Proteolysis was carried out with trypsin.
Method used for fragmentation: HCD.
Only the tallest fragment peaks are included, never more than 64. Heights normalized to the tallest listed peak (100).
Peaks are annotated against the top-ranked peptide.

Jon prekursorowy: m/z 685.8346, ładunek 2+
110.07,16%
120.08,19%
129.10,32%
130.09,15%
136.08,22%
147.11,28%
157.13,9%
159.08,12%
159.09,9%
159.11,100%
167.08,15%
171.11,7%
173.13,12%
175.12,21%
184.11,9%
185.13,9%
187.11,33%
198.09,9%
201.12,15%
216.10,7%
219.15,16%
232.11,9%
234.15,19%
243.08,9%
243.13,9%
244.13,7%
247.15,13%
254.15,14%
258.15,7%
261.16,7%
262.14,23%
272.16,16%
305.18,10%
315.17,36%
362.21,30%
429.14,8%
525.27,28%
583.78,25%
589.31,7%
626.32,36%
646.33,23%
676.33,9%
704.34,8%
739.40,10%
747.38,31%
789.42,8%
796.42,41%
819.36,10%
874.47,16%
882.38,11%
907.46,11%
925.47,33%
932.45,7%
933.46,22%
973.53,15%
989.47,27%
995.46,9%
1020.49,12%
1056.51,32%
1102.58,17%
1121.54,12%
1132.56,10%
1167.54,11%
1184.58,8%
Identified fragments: 147.11 is y1 +K; 234.15 is y2 +S; 305.18 is y3 +A; 362.21 is y4 +G; 525.27 is y5 +Y; 626.32 is y6 +T; 739.40 is y7 +L; 796.42 is y8 +G; 925.47 is y9 +E; 1056.51 is y10 +M; 1184.58 is y11 +Q; 187.11 is b2 +SV; 315.17 is b3 +Q; 129.10 is y1-H2O; 130.09 is y1-NH3; 907.46 is y9-H2O; 1167.54 is y11-NH3; 583.78 is y11-H2O++; 159.11 is a2; 171.11 is GL internal; 198.09 is GAS-H2O internal; 216.10 is GAS internal; 254.15 is GLT-H2O internal; 272.16 is GLT internal; 136.08 is Imm-Y
Peptide call: SVQMEGLTYGASK
How sure: near certain, 99%
Other possibilities: -
PTMs: none; Molecular formula: C58H95N15O21S; Error: -0.1 ppm; Precursor neutral mass: 1369.655 Da
Further peaks fit a co-eluting peptide: VFTSWTGGGAAASR [z=2] - 175.12 is y1; 247.15 is b2; 589.31 is y7; 646.33 is y8; 747.38 is y9; 933.46 is y10; 1020.49 is y11; 1121.54 is y12